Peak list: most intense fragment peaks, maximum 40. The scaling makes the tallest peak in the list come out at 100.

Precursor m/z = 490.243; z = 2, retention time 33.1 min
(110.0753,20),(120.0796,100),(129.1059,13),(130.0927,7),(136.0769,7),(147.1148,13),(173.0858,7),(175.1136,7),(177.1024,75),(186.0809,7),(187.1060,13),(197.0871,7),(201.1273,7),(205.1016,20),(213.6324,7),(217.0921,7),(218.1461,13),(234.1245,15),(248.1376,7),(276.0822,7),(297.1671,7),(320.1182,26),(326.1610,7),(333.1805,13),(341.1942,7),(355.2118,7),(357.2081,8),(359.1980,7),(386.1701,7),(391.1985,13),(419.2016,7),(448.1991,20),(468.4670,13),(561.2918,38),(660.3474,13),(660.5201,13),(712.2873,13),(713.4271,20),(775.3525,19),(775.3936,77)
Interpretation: GFDVIDDAK [almost certain]
Modified residues: none | Elemental formula: C43H66N10O16 | Theoretical neutral mass: 978.4658 Da | Precursor neutral mass: 978.471 Da | Order not shown by the fragments: G1-F2
Annotation: 147.1148 (y1); 218.1461 (y2); 333.1805 (y3); 448.1991 (y4); 561.2918 (y5); 660.3474 (y6); 775.3936 (y7); 205.1016 (b2); 320.1182 (b3); 419.2016 (b4); 129.1059 (y1-H2O); 201.1273 (y2-NH3); 177.1024 (a2); 391.1985 (a4); 120.0796 (imm(F))

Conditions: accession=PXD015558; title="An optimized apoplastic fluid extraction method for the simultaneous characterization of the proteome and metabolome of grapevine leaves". Biological source: Vitis vinifera. Experimental condition: material: leaf apoplastic fluid; extract: apoplastic proteins, methanol/ammonium acetate precipitated, in-gel trypsin digest. Protein cleavage by trypsin. Instrument = TripleTOF 6600.